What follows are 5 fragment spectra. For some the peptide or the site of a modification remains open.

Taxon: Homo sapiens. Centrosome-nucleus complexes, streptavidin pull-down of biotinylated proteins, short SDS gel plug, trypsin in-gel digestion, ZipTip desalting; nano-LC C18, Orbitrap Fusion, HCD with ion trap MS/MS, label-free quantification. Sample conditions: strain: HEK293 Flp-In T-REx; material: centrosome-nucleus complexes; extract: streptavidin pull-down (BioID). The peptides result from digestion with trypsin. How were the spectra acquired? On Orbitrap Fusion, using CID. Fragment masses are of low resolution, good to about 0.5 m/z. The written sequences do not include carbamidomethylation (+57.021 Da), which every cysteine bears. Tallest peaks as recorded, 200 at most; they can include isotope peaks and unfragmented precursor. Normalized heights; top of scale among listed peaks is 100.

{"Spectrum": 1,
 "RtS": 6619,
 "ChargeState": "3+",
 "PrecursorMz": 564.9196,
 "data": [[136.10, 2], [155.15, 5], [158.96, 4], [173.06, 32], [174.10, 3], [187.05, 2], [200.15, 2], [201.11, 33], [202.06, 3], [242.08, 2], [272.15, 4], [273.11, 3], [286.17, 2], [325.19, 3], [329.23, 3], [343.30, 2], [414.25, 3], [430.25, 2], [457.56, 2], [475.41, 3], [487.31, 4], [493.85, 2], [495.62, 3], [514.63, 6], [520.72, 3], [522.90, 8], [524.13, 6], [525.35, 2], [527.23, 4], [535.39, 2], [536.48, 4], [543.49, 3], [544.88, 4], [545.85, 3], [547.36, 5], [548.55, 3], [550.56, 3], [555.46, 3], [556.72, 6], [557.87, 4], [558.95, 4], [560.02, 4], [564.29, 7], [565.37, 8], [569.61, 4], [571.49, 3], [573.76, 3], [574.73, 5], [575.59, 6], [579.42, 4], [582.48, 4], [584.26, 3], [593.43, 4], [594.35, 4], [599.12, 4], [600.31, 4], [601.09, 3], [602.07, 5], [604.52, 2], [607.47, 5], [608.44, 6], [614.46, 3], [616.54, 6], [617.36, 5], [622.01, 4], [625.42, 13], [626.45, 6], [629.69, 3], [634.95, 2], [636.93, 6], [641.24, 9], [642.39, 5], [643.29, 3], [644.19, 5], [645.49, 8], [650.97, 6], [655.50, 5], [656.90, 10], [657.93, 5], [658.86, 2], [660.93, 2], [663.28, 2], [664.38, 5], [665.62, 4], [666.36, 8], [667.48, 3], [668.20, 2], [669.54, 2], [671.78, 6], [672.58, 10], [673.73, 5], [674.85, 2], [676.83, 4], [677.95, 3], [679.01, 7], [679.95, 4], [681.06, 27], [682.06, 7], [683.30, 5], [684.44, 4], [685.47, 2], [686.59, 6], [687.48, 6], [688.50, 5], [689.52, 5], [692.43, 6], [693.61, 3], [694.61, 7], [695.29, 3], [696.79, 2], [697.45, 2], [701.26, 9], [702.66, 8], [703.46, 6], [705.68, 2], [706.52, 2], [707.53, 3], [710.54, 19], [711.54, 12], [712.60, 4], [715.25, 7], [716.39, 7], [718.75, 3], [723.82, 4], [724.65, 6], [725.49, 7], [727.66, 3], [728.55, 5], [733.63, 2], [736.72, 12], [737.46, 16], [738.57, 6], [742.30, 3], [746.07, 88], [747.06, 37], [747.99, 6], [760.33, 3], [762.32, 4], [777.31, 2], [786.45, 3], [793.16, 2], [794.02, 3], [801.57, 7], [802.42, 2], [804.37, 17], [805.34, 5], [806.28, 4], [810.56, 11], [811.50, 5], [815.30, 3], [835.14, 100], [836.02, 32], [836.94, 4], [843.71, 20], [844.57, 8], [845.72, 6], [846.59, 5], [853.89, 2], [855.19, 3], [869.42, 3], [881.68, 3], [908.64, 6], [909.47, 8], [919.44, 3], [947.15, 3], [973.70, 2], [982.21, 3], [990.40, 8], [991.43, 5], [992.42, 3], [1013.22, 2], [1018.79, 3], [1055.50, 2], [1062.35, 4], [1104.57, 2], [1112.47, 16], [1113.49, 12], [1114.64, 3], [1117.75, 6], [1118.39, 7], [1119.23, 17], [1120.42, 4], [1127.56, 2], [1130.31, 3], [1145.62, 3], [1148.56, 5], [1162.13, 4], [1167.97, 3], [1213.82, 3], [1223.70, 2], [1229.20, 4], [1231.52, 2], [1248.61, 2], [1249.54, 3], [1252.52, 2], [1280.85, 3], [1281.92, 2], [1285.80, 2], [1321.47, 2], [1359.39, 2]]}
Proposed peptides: no confident match

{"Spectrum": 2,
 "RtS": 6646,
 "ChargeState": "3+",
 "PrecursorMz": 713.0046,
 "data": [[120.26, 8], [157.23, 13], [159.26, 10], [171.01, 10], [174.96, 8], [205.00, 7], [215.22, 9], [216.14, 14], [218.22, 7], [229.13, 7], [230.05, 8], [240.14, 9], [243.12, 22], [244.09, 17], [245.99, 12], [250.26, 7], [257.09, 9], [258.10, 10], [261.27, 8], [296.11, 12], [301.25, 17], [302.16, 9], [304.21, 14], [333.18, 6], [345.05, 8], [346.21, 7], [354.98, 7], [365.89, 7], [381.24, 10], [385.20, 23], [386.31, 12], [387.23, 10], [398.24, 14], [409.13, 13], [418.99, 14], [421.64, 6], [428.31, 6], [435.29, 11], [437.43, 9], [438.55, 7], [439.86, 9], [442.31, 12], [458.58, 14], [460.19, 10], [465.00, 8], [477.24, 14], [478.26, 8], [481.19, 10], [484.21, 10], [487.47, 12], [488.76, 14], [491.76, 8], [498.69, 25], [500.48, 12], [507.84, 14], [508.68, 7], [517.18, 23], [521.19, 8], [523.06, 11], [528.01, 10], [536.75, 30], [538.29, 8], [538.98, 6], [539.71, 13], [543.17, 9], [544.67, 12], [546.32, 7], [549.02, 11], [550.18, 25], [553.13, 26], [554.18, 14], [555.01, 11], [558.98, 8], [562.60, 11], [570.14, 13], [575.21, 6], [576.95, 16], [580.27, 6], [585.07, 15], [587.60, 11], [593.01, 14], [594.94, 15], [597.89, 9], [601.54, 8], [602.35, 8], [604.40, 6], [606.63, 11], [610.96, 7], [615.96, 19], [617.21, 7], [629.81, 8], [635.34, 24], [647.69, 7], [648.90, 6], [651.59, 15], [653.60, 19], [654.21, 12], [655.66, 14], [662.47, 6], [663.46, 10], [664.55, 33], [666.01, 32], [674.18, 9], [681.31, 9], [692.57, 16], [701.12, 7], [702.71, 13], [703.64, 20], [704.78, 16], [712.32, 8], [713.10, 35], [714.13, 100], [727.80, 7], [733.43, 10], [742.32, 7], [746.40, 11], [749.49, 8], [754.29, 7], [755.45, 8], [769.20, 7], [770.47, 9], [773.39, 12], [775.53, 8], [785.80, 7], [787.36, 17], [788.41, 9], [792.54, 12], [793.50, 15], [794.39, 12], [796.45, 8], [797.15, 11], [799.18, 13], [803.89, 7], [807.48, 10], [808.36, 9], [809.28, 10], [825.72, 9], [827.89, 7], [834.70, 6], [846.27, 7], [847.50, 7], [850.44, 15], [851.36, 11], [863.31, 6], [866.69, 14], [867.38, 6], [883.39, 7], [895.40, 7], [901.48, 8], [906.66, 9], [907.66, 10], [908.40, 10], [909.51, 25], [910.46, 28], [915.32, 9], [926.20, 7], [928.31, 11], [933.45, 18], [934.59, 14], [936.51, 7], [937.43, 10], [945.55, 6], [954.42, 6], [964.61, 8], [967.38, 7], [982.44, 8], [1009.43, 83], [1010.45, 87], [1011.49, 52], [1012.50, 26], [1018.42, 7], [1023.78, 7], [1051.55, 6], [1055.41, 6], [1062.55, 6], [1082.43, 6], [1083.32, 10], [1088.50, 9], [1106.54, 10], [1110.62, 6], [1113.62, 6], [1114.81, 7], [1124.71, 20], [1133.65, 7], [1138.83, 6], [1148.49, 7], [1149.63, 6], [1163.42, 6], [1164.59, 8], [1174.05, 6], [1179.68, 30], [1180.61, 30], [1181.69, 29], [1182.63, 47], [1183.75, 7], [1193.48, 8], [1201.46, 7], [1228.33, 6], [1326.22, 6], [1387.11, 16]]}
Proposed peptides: no reliable match

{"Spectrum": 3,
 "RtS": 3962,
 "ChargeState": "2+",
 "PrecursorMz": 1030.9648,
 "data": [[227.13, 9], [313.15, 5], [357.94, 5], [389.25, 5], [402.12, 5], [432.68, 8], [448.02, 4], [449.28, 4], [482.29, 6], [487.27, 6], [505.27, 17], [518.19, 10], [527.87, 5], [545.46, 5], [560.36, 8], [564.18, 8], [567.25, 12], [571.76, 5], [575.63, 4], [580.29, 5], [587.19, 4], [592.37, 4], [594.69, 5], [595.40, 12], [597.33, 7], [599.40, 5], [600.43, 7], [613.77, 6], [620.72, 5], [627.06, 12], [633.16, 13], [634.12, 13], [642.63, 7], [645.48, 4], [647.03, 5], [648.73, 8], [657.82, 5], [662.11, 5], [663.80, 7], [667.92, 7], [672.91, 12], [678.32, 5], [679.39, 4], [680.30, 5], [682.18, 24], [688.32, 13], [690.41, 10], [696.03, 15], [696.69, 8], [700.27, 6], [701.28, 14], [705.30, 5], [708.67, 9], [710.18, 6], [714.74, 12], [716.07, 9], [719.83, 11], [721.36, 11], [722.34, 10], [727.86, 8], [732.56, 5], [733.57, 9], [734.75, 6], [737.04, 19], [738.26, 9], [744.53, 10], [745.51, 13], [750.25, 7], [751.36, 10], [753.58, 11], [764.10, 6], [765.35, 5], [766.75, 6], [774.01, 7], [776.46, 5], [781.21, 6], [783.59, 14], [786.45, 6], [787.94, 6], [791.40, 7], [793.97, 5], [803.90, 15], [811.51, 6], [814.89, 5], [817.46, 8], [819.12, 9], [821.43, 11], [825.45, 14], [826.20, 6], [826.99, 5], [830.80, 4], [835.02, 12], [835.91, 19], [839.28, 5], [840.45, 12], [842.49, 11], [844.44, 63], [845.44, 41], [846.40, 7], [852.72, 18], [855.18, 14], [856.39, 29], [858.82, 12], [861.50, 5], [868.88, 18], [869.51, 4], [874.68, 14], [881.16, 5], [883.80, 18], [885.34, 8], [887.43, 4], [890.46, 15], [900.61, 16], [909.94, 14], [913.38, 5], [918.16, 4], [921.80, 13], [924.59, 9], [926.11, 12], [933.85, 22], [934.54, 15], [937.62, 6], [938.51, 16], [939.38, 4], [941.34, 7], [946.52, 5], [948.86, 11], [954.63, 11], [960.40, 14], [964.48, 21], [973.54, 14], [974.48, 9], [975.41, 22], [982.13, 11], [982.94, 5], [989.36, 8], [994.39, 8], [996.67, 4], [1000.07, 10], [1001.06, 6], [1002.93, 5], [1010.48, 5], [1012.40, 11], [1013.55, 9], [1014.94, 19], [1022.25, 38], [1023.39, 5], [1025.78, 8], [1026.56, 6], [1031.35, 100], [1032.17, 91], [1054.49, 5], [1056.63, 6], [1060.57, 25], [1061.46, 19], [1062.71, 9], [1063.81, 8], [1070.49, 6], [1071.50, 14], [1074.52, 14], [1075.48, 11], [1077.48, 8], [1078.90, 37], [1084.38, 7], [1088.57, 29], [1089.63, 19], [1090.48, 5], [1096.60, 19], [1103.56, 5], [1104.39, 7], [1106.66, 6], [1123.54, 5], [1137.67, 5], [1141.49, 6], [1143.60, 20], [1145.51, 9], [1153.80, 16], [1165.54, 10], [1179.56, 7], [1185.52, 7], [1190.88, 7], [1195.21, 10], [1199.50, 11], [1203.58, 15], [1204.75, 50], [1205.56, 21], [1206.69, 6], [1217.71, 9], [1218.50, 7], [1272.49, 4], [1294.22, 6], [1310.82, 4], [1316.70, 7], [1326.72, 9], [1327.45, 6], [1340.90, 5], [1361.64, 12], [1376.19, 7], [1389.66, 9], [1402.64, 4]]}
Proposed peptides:
* IEDSGENLETEPLESQDR (confidence 0.65)
* anything else (confidence 0.35)
Peak annotations:
y4	505.27
b8-H2O	840.45
y7	844.44
y7 isotope	845.44
y8	973.54
y8 isotope	974.48
prec-H2O^2+	1022.25
b10-H2O	1070.49
y9	1074.52
y9 isotope	1075.48
b10	1088.57
b10 isotope	1089.63
b11-H2O	1199.50
y10	1203.58
y11	1316.70

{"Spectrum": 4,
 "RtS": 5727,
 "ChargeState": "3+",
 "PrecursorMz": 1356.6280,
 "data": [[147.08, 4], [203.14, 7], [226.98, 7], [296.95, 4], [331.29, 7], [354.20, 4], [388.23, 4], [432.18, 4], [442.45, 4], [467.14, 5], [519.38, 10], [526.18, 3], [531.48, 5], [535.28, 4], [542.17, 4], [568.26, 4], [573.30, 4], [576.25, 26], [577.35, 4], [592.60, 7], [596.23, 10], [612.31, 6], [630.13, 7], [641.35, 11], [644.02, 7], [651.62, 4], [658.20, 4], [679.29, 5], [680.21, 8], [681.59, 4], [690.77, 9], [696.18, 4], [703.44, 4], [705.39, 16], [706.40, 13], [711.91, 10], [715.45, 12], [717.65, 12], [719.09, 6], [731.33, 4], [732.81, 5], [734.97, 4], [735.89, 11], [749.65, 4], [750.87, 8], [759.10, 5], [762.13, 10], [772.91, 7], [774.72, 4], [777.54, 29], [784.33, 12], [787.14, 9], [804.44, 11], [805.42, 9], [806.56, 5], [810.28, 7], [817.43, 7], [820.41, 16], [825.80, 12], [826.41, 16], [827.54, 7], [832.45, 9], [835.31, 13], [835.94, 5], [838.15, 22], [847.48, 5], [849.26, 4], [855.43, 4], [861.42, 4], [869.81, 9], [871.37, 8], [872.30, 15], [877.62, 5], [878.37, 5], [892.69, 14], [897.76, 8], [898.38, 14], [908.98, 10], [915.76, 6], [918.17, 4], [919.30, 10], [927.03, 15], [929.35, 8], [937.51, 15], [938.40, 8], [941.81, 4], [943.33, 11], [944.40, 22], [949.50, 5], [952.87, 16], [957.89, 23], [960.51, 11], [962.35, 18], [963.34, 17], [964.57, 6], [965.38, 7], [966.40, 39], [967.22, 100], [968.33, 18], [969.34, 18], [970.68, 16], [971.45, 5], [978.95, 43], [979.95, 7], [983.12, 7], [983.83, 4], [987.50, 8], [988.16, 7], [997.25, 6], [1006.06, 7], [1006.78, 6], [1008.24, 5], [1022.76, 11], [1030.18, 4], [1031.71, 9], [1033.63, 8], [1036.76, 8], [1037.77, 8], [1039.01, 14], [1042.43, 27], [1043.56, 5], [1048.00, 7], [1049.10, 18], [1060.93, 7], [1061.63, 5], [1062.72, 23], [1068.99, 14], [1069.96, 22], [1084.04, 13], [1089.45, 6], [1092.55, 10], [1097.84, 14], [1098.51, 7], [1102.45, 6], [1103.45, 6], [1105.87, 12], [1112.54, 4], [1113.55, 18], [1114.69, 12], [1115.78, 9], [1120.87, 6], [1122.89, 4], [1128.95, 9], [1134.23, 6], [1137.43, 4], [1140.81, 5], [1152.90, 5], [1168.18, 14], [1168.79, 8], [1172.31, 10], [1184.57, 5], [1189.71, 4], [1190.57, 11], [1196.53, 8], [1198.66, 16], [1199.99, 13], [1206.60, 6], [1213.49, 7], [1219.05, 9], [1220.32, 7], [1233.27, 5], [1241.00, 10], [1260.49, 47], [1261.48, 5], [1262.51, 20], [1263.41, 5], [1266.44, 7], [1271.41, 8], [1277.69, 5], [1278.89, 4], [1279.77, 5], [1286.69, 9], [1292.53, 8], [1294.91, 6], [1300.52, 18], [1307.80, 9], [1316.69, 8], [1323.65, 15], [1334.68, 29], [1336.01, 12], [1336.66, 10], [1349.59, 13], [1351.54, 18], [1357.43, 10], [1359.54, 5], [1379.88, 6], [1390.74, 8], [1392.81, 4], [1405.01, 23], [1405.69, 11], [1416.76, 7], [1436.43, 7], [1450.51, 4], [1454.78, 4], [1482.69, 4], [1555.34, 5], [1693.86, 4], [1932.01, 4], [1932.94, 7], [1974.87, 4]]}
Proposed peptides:
* SNHQEFEAVAM[+15.9949]PESLESAYPEGSQVGSEVGTVEGSTALK (confidence 0.90)
Mods: oxidation on M11 | Calculated mass: 4066.8590 Da | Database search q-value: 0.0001 | Protein match: Transcription termination factor 1 (TTF1, Q15361) | Residues: 339-377 | Species: Homo sapiens
Peak annotations:
y1	147.08
y3	331.29
y4	432.18
b4	467.14
y5	519.38
y6	576.25
y6 isotope	577.35
b5	596.23
y7	705.39
y8	804.44
b7	872.30
b8	943.33
y10	962.35
y20^2+	966.40
b18^2+	987.50
y21-H2O^2+	1039.01
b9	1042.43
y21^2+	1048.00
y11	1061.63
b19^2+	1068.99
b10	1113.55
b10 isotope	1114.69
y12	1190.57
b11	1260.49
b11 isotope	1261.48
y13	1277.69
y14	1334.68
y20	1932.01

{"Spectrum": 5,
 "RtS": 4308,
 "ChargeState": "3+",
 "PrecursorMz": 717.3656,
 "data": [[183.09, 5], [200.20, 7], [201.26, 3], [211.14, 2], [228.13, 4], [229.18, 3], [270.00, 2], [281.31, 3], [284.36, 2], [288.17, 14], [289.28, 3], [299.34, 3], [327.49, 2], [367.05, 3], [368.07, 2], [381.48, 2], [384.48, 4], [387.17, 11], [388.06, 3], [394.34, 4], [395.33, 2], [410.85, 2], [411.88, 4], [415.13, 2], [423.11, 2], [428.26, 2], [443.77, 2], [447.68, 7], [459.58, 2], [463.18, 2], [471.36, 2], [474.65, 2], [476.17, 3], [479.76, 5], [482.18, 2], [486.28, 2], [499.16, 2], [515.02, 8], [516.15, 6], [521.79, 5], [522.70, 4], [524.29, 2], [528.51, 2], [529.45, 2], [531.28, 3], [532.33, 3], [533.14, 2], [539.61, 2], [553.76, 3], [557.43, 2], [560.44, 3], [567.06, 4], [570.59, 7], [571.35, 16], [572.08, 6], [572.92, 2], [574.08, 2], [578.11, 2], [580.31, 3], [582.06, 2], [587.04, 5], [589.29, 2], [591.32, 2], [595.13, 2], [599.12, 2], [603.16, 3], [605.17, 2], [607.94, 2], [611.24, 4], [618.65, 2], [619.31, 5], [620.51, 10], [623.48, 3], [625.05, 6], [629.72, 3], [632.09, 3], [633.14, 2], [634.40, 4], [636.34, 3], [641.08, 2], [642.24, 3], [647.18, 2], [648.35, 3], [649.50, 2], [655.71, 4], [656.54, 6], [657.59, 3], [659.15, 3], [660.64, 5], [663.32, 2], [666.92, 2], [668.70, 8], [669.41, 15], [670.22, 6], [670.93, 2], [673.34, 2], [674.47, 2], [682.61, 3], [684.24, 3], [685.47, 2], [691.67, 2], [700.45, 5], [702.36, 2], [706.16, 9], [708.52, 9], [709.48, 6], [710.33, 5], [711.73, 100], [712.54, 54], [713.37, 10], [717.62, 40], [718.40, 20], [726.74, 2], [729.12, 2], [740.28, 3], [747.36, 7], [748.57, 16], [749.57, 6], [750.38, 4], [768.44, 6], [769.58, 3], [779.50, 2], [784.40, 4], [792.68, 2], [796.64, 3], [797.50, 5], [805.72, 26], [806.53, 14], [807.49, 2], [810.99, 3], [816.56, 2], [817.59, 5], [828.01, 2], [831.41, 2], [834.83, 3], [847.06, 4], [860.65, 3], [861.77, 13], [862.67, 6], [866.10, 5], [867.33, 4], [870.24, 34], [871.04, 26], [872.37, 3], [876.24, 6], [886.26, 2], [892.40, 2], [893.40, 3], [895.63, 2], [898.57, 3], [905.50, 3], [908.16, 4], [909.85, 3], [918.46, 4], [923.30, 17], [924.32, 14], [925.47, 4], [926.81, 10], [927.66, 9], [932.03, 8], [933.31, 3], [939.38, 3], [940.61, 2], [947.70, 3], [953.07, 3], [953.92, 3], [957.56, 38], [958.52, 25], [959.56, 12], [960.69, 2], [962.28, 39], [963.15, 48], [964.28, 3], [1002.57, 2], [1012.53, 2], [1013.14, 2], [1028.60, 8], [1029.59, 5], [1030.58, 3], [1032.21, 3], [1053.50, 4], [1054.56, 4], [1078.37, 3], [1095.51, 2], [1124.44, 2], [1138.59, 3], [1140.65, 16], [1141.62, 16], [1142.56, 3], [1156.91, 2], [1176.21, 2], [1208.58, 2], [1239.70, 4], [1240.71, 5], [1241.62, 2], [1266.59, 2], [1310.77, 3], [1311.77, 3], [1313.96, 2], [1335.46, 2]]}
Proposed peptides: unidentified